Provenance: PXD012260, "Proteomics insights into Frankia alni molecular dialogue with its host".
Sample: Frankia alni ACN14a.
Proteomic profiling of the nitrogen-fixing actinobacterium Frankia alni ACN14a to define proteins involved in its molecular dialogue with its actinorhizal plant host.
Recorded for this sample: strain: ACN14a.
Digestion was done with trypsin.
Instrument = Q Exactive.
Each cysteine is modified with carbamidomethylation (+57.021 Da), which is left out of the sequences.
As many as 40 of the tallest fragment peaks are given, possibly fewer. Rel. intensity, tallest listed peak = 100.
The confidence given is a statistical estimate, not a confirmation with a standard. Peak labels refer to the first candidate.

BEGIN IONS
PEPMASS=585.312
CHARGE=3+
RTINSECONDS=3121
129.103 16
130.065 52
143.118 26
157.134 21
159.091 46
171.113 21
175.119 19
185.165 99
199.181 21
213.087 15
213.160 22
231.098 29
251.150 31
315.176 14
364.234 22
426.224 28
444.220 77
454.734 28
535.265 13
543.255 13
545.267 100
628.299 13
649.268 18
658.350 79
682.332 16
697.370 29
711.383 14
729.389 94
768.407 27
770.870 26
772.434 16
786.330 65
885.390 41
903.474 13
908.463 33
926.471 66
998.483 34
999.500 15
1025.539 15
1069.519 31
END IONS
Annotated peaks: {"y2": 231.098, "y4": 444.220, "y5": 545.267, "y6": 658.350, "y7": 729.389, "b2": 251.150, "b3": 364.234, "b6": 697.370, "b7": 768.407, "b9": 926.471, "b10": 1025.539, "y2-H2O": 213.087, "y7-H2O": 711.383, "b8-H2O++": 426.224, "b9-H2O": 908.463, "b9-H2O++": 454.734, "internal VA-CO": 143.118, "internal VA": 171.113, "internal TGR": 315.176}
Top candidate: LHLFDAATGVALTGRPD (near certain)
Elemental formula: C78H124N22O24
Monoisotopic mass: 1752.9159 Da
Explained intensity: 55%
Bonds covered: 10 of 16
Source protein: Sugar transport protein (ABC superfamily, atp_bind) (N-terminal) putative phenotypic repressor of mal operon (C-terminal) (FRAAL3762, Q0RJA7)
Organism: Frankia alni